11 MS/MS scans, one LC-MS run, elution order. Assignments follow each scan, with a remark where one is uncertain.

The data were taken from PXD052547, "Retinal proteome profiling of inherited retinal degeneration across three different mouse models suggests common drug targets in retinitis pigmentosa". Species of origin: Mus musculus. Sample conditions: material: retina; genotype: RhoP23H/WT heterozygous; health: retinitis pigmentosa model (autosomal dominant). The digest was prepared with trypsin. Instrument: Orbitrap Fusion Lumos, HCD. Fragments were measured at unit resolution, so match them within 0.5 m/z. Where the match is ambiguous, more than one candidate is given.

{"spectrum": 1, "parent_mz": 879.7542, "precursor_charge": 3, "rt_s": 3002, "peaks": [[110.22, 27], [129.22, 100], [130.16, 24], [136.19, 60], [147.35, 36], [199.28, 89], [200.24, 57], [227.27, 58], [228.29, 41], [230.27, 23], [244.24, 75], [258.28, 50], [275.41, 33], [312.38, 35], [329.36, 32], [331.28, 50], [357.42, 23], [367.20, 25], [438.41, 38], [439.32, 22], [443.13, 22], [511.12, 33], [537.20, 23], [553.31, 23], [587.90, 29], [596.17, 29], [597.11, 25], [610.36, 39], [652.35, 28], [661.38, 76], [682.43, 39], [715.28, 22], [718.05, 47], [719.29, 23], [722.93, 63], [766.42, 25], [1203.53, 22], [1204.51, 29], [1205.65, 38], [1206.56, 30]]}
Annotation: 110.22 = H immonium, 129.22 = y1-H2O, 136.19 = Y immonium, 147.35 = y1, 199.28 = a2, 227.27 = b2, 275.41 = y2, 438.41 = y3, 553.31 = y4, 587.90 = b10-H2O²⁺, 652.35 = b11-H2O²⁺, 661.38 = b11²⁺, 682.43 = y5, 718.05 = b12²⁺, 766.42 = b13-H2O²⁺, 1203.53 = y9
Sequences that fit:
  LLTQ[Deamidated]HENIKNEIDNYEEDYQK (doubtful, 25%)
  LLTQHENIKN[Deamidated]EIDNYEEDYQK (doubtful, 20%)
  LLTQHENIKNEIDNYEEDYQK at M+1 (doubtful, 15%)
  LLTQHEN[Deamidated]IKNEIDNYEEDYQK (doubtful, 10%)

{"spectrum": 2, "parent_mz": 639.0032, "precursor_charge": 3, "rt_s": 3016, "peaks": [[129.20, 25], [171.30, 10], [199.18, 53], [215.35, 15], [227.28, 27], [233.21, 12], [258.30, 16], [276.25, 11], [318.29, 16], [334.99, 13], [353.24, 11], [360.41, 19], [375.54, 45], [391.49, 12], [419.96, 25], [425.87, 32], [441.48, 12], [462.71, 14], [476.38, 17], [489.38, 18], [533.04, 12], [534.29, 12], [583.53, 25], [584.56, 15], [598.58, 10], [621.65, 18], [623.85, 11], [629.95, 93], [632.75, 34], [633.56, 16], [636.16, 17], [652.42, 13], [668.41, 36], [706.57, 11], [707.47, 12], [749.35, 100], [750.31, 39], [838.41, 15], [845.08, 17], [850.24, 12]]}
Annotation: 129.20 = b2, 334.99 = b7²⁺, 360.41 = y3, 375.54 = y6²⁺, 391.49 = b8²⁺, 419.96 = b9²⁺, 425.87 = y7²⁺, 476.38 = b10²⁺, 489.38 = y4, 533.04 = b11²⁺, 583.53 = b12²⁺, 623.85 = y11²⁺, 632.75 = precursor-H2O³⁺, 652.42 = y5, 668.41 = b7, 749.35 = y6, 750.31 = y6 iso1, 838.41 = b9
Sequences that fit:
  AGAKPDQIGIITPYEGQR at M+1 (fairly confident, 85%)

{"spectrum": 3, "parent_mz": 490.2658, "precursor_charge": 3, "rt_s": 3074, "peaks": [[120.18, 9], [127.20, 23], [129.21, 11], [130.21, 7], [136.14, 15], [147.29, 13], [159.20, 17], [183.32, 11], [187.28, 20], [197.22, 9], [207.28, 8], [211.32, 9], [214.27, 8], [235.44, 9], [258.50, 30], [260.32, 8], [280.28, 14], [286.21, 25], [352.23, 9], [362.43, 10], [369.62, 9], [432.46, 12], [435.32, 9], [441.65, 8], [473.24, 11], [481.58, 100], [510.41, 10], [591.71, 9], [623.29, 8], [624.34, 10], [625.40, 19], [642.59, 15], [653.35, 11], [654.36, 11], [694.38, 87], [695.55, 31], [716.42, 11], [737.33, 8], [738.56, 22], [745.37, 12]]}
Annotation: no ion series assigned
Sequences that fit: not identified

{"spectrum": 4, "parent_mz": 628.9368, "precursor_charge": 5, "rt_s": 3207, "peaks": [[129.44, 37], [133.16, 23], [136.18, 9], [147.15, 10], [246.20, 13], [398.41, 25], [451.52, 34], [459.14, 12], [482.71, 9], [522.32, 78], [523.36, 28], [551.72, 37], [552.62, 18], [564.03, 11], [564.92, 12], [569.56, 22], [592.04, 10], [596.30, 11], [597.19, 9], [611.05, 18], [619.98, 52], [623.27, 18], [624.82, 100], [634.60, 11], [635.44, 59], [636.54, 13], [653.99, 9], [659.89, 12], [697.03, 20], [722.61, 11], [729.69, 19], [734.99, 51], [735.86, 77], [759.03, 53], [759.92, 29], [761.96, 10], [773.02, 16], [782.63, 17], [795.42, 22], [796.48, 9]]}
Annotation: 136.18 = Y immonium, 398.41 = y6²⁺, 451.52 = y3, 522.32 = y4, 619.98 = y11²⁺, 635.44 = y5, 636.54 = y5 iso1, 653.99 = b18³⁺, 697.03 = b19³⁺, 759.03 = b21³⁺, 795.42 = y6, 796.48 = y6 iso1
Sequences that fit:
  NSKPIHTTILNPHVHVIGEDAAC[Carbamidomethyl]IAYIR at M+1 (leaning, 75%)
  N[Deamidated]SKPIHTTILNPHVHVIGEDAAC[Carbamidomethyl]IAYIR (doubtful, 10%)
  NSKPIHTTILN[Deamidated]PHVHVIGEDAAC[Carbamidomethyl]IAYIR (doubtful, 5%)

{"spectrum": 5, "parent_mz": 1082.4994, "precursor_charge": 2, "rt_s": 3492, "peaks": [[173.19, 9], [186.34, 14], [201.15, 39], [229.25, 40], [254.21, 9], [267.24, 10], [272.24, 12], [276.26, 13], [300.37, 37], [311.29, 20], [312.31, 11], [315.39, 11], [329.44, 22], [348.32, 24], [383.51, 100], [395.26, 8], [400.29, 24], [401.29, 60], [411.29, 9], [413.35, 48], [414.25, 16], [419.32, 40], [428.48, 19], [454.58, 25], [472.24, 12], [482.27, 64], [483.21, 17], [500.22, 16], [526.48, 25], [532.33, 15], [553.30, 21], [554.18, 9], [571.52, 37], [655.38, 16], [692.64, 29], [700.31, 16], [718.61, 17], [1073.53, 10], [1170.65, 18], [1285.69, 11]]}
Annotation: 201.15 = a2, 229.25 = b2, 272.24 = a3, 276.26 = y2, 300.37 = b3, 383.51 = b4-H2O, 395.26 = y3-H2O, 401.29 = b4, 413.35 = y3, 414.25 = y3 iso1, 482.27 = b5-H2O, 483.21 = b5-H2O iso1, 500.22 = b5, 526.48 = y4, 553.30 = b6-H2O, 554.18 = b6-H2O iso1, 571.52 = b6, 655.38 = y5, 700.31 = b7-H2O, 718.61 = b7, 1170.65 = y10, 1285.69 = y11
Sequences that fit:
  DLATVAFC[Carbamidomethyl]DAQSTQEIHEK at M+1 (leaning, 80%)

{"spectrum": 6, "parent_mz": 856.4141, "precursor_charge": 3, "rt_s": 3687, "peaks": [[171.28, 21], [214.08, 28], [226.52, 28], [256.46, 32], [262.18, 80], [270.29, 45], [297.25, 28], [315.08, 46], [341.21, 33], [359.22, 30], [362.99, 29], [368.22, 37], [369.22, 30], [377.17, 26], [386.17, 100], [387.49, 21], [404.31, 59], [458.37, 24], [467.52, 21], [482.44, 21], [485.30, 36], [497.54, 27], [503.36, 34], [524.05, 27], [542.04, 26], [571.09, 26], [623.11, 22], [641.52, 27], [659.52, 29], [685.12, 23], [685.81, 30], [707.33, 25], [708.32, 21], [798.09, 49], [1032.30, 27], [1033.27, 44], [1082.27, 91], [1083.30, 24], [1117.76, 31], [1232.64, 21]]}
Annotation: 214.08 = b3-H2O, 262.18 = y2, 377.17 = y3, 386.17 = b5-H2O, 404.31 = b5, 503.36 = b6, 641.52 = b8-H2O, 659.52 = b8, 798.09 = y13²⁺, 1082.27 = y19²⁺, 1117.76 = y20²⁺, 1232.64 = y10
Sequences that fit:
  SGSTAVGVLISPQHTYFINC[Carbamidomethyl]GDSR at M+1 (tentative, 40%)
  SGSTAVGVLISPQ[Deamidated]HTYFINC[Carbamidomethyl]GDSR (doubtful, 35%)

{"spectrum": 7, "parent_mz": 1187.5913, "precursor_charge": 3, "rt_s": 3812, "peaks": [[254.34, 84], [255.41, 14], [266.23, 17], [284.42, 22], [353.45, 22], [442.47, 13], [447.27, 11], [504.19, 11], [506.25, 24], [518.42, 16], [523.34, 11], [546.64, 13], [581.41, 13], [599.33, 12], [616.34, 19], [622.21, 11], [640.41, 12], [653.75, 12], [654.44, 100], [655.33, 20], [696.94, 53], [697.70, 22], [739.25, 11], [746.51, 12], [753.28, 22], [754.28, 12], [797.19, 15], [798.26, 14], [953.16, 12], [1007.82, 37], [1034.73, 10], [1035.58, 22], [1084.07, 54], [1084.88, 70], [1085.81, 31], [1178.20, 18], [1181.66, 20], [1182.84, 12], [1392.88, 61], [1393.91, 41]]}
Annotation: 254.34 = b2, 266.23 = y2-H2O, 284.42 = y2, 442.47 = y4, 506.25 = b4, 581.41 = b10²⁺, 654.44 = y6, 655.33 = y6 iso1, 696.94 = y14²⁺, 753.28 = y7, 754.28 = y7 iso1, 1007.82 = b8, 1084.88 = b19²⁺, 1181.66 = precursor-H2O³⁺, 1392.88 = y14, 1393.91 = y14 iso1
Sequences that fit:
  RPHDYQPLPGMSENPSVYVPGVVSTVVPDSAHK at M+1 (tentative, 40%)
  RPHDYQPLPGMSEN[Deamidated]PSVYVPGVVSTVVPDSAHK (doubtful, 25%)
Deamidation and a 13C precursor both add about 1 Da.

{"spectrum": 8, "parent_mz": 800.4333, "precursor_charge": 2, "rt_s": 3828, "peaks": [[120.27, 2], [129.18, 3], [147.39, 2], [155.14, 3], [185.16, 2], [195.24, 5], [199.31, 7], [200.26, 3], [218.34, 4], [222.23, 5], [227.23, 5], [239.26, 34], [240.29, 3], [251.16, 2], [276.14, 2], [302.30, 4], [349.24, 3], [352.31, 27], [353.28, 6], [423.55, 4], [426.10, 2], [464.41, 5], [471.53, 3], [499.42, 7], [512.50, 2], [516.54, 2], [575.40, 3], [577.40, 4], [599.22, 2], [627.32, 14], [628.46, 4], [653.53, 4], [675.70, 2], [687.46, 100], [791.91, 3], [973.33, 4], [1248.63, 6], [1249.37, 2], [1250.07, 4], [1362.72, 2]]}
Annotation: 120.27 = F immonium, 129.18 = y1-H2O, 147.39 = y1, 218.34 = y2, 239.26 = b2, 349.24 = y3, 352.31 = b3, 353.28 = b3 iso1, 464.41 = y4, 471.53 = a4, 499.42 = b4, 577.40 = y5, 627.32 = b5, 628.46 = b5 iso1, 1248.63 = y11
Sequences that fit:
  THLFQPSLVLDMAK (confident, 99%)

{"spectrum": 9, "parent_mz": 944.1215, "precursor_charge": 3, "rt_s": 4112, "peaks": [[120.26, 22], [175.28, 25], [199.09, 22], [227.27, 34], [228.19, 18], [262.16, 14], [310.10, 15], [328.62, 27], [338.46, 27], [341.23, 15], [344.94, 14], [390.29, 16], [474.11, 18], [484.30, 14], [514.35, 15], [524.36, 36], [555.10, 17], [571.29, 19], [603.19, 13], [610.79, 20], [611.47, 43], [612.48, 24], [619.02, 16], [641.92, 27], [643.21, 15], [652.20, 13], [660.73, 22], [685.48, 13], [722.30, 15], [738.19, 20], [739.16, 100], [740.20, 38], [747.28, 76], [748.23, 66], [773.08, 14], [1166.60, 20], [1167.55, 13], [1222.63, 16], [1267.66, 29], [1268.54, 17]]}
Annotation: 120.26 = F immonium, 175.28 = y1, 338.46 = y2, 390.29 = b4, 524.36 = y3, 611.47 = y4, 652.20 = b6, 722.30 = y5-NH3, 747.28 = y12²⁺, 773.08 = b14-H2O²⁺, 1166.60 = y9, 1167.55 = y9 iso1, 1222.63 = b11, 1267.66 = y10, 1268.54 = y10 iso1
Sequences that fit:
  GAFNFDKETVINPETGEQIQSWYR at M+1 (leaning, 80%)

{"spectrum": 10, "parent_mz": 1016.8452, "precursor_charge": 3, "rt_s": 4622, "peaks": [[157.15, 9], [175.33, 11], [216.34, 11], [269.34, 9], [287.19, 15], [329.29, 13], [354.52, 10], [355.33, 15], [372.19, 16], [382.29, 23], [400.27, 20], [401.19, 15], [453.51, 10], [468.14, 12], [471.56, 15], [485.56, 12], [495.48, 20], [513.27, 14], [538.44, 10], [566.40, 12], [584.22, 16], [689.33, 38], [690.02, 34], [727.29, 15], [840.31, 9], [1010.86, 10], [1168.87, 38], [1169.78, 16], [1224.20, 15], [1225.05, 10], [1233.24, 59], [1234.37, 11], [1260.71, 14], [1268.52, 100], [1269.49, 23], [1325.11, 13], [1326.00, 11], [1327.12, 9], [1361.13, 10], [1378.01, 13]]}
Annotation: 157.15 = y1-H2O, 175.33 = y1, 329.29 = b4, 372.19 = a5, 382.29 = b5-H2O, 400.27 = b5, 513.27 = b6, 566.40 = b7-H2O, 584.22 = b7, 689.33 = y12²⁺, 727.29 = y6, 840.31 = y7 or y22-H2O³⁺, 1010.86 = precursor-H2O³⁺, 1168.87 = y20²⁺, 1224.20 = y21-H2O²⁺, 1233.24 = y21²⁺, 1268.52 = y22²⁺, 1325.11 = y23²⁺, 1361.13 = y24²⁺
Sequences that fit:
  LGGTALAQC[Carbamidomethyl]FSQ[Deamidated]LGEHPPDLDLPENLVR (tentative, 45%)
  LGGTALAQ[Deamidated]C[Carbamidomethyl]FSQLGEHPPDLDLPENLVR (doubtful, 30%)
  LGGTALAQC[Carbamidomethyl]FSQLGEHPPDLDLPENLVR at M+1 (doubtful, 5%)

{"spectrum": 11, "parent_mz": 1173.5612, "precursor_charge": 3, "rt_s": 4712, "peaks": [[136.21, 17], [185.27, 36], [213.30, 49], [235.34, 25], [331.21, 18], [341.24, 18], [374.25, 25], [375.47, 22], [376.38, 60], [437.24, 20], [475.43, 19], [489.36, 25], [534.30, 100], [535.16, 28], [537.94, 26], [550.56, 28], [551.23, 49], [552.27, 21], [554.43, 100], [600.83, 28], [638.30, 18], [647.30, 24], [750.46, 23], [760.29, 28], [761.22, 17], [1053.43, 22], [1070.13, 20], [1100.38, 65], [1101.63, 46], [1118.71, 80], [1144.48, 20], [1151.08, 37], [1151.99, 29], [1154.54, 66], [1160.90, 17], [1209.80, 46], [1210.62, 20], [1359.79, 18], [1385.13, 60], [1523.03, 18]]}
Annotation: 136.21 = Y immonium, 185.27 = a2, 213.30 = b2, 376.38 = b3, 437.24 = y3, 475.43 = b4, 534.30 = y4, 535.16 = y4 iso1, 551.23 = y9²⁺, 600.83 = y10²⁺, 647.30 = y5, 750.46 = b6, 760.29 = y6, 761.22 = y6 iso1, 1100.38 = y9, 1151.08 = b20-H2O²⁺, 1209.80 = b21²⁺, 1385.13 = y24²⁺
Sequences that fit:
  LVYVC[Carbamidomethyl]DPVMGDKWN[Deamidated]GEGSM[Oxidation]YVPQDLLPVYR at M+1 (doubtful, 30%)
  LVYVC[Carbamidomethyl]DPVMGDKWNGEGSM[Oxidation]YVPQDLLPVYR at M+2 (doubtful, 25%)
  LVYVC[Carbamidomethyl]DPVM[Oxidation]GDKWNGEGSMYVPQDLLPVYR at M+2 (doubtful, 20%)
  LVYVC[Carbamidomethyl]DPVMGDKWNGEGSM[Oxidation]YVPQ[Deamidated]DLLPVYR at M+1 (doubtful, 15%)